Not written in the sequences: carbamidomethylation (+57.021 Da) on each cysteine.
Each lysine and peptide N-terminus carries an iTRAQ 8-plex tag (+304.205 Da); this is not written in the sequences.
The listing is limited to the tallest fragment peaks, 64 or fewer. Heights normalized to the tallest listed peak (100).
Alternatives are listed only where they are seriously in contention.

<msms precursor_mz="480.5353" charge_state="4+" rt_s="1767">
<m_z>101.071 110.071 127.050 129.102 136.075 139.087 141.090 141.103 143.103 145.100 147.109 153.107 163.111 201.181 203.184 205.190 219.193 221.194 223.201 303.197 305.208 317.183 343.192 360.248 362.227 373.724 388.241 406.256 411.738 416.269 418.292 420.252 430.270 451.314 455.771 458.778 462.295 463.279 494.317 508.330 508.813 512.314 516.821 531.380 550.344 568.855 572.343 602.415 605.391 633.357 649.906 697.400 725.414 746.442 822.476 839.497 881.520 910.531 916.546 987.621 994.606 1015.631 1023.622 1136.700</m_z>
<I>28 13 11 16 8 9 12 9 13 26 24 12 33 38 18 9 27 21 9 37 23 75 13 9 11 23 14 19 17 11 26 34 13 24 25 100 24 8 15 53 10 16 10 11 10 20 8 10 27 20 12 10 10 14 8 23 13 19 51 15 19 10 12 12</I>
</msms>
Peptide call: RGDIIGVQGNPGK
ID confidence: 99%
Modifications: only the fixed ones; Theoretical neutral mass: 1918.1210 Da; Mass error: -4.6 ppm; Explained intensity: 42%; Backbone bonds with an ion: 9 of 12; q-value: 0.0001; Observed mass: 1918.112 Da; Residues the ladder does not order: R1-D3, G9-N10
Peak annotations:
458.78: b6^2+
317.18: b3^2+
508.33: y2
916.55: b6
303.20: y3^2+
101.07: imm. Q
605.39: y3
451.31: y1
373.72: b4^2+
305.21: whole tag
633.36: b3
987.62: a7
746.44: b4
430.27: b5^2+
1015.63: b7
697.40: b11-H2O^2+
572.34: b8^2+

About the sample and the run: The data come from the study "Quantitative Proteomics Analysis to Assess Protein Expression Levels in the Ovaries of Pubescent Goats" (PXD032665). The biological material was derived from Capra hircus. Sample details: strain: Anhui white goat; material: ovary; itraq mix: prepubertal and pubertal ovaries. Peptides were generated by digestion with trypsin. The instrument was Q Exactive HF.